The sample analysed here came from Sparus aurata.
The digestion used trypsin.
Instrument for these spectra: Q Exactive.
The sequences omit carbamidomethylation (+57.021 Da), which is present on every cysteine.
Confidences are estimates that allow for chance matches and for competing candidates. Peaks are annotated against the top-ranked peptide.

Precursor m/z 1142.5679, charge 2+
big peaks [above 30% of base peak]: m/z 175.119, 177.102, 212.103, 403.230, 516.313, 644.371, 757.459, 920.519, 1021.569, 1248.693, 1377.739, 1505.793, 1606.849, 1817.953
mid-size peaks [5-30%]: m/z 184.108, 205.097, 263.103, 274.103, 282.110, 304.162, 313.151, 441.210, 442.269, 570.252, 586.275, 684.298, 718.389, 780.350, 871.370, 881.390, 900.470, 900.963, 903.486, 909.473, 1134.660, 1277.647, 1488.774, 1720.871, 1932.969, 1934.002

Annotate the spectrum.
[(175.119, "y1"), (304.162, "y2"), (403.230, "y3"), (516.313, "y4"), (644.371, "y5"), (757.459, "y6"), (920.519, "y7"), (1021.569, "y8"), (1134.660, "y9"), (1248.693, "y10"), (1377.739, "y11"), (1505.793, "y12"), (1606.849, "y13"), (1720.871, "y14"), (1817.953, "y15"), (909.473, "y15²⁺"), (1932.969, "y16"), (205.097, "b2"), (903.486, "y7-NH3"), (1488.774, "y12-NH3"), (900.470, "y15-H2O²⁺"), (900.963, "y15-NH3²⁺"), (177.102, "a2"), (184.108, "int. PN-CO"), (212.103, "int. PN"), (263.103, "int. FD"), (313.151, "int. PNT"), (441.210, "int. PNTQ"), (570.252, "int. PNTQE"), (684.298, "int. PNTQEN")]

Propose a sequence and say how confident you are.
GFFDPNTQENLTYLQLVER
Estimated probability: 99%

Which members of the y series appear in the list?
y1, y2, y3, y4, y5, y6, y7, y8, y9, y10, y11, y12, y13, y14, y15 and y16.

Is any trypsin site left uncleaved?
No site was missed.

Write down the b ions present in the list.
b2.

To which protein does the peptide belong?
Epiplakin 1 (EPPK1, A0A671YTV5), residues 1389 to 1407.